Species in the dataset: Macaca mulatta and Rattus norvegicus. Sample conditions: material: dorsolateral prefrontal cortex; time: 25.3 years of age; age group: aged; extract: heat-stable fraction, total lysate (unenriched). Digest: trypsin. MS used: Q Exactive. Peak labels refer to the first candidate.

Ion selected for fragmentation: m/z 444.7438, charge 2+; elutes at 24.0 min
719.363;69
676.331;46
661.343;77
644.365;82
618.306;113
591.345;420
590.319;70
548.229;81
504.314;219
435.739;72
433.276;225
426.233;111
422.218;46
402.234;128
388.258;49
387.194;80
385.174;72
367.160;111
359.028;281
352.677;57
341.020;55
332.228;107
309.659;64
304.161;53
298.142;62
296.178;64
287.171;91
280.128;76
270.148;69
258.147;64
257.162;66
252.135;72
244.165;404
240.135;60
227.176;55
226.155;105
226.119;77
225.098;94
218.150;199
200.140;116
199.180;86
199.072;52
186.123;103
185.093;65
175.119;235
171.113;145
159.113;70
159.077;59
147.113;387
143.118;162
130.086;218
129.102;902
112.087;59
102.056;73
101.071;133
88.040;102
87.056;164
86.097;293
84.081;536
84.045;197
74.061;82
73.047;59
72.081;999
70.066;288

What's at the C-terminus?
K = lysine.

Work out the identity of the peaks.
  72.08 immonium V
  129.10 y1-H2O
  84.08 immonium K-NH3
  591.35 y6
  147.11 y1
  433.28 y4
  504.31 y5
  130.09 y1-NH3
  84.05 a1
  101.07 immonium Q
  367.16 b4-H2O
  332.23 y3
  287.17 y6-H2O^2+
  74.06 immonium T
  280.13 b3-H2O
  435.74 precursor-H2O^2+
  385.17 b4
  270.15 a3
  258.15 int(VSA)
  296.18 y6^2+
  298.14 b3
  240.14 int(VSA-H2O)
  199.07 b2

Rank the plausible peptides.
[Gln->pyro-Glu]-QSVSATGKK - 0.99

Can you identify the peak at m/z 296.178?
Assignment for m/z 296.178: y6^2+, i.e. the last 6 residues (SATGKK), charge 2+.

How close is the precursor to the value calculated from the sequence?
Since the calculated m/z is 444.7429, the error works out to +2.0 ppm.

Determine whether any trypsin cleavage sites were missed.
1 (after K8).

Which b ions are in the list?
b2, b3 and b4.